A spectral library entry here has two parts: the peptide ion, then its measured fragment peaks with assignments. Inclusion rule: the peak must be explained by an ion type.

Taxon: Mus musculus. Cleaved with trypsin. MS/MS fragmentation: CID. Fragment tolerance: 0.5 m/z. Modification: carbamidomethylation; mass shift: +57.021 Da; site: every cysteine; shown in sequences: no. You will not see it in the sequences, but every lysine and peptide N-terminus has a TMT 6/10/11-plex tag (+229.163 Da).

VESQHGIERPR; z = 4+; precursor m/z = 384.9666
175.14 [2.7%] <y1>, 272.21 [3.0%] <y2>, 288.96 [29.8%] <y7+++>, 360.65 [34.0%] <y9+++>, 364.30 [54.6%] <y6++>
380.65 [87.8%] <parent-H2O++++>, 432.94 [100.0%] <y7++>, 458.30 [29.0%] <b2>, 459.17 [2.3%] <b2 iso1>, 545.34 [8.4%] <b3>
673.30 [12.9%] <b4>
Probability: 99%